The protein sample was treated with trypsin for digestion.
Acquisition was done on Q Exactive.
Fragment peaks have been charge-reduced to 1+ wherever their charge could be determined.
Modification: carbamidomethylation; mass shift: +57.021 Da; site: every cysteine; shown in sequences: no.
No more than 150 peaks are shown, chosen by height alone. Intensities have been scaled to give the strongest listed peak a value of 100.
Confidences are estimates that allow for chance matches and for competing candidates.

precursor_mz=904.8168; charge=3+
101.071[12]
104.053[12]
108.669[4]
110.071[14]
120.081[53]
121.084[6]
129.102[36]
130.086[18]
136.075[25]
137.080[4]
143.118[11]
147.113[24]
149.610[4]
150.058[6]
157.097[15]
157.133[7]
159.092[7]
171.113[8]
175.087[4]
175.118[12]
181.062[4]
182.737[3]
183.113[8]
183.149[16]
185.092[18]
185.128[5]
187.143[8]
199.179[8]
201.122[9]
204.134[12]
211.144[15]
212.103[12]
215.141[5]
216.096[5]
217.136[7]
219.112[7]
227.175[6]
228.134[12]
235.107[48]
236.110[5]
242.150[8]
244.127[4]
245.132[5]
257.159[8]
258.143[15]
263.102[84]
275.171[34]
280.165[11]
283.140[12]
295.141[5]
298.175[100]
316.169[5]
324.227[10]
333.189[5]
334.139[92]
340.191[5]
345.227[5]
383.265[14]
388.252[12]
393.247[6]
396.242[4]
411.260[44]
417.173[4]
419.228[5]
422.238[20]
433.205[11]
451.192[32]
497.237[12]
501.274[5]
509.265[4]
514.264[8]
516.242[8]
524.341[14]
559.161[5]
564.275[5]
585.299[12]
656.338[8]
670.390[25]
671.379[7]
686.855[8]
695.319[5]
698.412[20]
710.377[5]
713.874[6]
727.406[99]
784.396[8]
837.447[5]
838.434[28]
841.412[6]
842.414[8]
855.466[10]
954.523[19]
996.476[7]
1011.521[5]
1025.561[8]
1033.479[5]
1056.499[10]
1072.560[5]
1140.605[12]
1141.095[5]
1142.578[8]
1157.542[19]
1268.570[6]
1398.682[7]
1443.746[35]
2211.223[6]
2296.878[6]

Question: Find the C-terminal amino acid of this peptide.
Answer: It is lysine (K).

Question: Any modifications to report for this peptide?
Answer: Nope.

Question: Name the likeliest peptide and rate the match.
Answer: DFAVTITERPELAMLAVQGPNALQK (99%)

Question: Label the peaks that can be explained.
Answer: 727.406 y7, 334.139 b3, 263.102 b2, 120.081 F immonium, 235.107 a2, 129.102 y1-H2O, 1443.746 b13, 275.171 y2, 838.434 y8-NH3, 670.390 y6, 147.113 y1, 954.523 y9, 130.086 y1-NH3, 258.143 y2-NH3, 104.053 M immonium, 388.252 y3, 212.103 int(PN), 228.134 int(VQ), 283.140 int(QGP), 101.071 Q immonium, 1140.605 y21^2, 143.118 int(AV-CO), 433.205 b4, 855.466 y8, 201.122 int(VT), 516.242 b5-H2O, 183.113 int(VT-H2O), 257.159 y2-H2O, 242.150 int(LQ), 686.855 b12^2, 171.113 int(AV), 1025.561 y10, 217.136 int(ML-CO), 219.112 int(FA), 157.133 int(LA-CO), 121.084 F immonium+i, 713.874 b13-NH3^2, 185.128 int(LA), 316.169 int(LAM), 236.110 a2+i, 419.228 int(FAVT), 245.132 int(ML), 710.377 y7-NH3

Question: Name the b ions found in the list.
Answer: b2, b3, b4, b12 and b13.

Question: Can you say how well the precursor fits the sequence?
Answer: Since the calculated m/z is 904.8178, the error works out to -1.1 ppm.

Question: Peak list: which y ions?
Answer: y1, y2, y3, y6, y7, y8, y9, y10 and y21.

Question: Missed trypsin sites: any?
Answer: Count: 0.